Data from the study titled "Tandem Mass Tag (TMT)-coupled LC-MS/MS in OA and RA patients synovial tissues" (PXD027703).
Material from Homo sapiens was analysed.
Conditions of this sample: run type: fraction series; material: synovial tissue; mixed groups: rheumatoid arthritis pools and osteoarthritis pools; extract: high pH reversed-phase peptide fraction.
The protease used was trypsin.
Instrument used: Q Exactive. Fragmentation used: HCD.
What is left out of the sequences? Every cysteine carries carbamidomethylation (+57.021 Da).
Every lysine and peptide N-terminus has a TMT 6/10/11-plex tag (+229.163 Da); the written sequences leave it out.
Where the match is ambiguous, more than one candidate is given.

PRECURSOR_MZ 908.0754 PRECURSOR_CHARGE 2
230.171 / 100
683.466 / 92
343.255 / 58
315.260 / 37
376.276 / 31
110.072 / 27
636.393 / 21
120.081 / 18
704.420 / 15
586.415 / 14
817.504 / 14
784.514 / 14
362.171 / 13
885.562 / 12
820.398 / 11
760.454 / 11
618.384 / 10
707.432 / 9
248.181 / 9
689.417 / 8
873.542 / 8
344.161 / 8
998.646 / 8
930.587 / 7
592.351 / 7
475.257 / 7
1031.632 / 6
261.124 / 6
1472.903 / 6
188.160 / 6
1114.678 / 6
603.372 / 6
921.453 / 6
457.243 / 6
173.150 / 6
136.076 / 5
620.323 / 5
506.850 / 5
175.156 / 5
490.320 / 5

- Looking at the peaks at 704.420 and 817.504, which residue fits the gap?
  The step is 113.084; leucine or isoleucine (L/I) has residue mass 113.084 and matches it.

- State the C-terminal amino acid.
  Lysine, i.e. K.

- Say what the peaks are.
  y1 +K 376.276, y3 +PL 586.415, y4 +P 683.466, y5 +T 784.514, y6 +T 885.562, y7 +I 998.646, y11 1472.903, b1 +L 343.255, b3 +PY 603.372, b4 +T 704.420, b5 +I 817.504, b6 +I 930.587, b7 +T 1031.632, b8-H2O 1114.678, a1 315.260, int PY 261.124, int PYT-H2O 344.161, int PYT 362.171, int PYTI 475.257, imm(Y) 136.076, tag ion 230.171

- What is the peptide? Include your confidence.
  LPYTIITTPPLK (prob. 99%)

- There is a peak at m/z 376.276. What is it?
  The peak at m/z 376.276 is the ion y1, which here means the last residue (K), charge 1+.

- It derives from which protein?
  Apolipoprotein B-100 (APOB, P04114), residues 3137 to 3148.

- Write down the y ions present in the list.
  y1, y3, y4, y5, y6, y7 and y11.

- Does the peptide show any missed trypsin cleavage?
  No, none.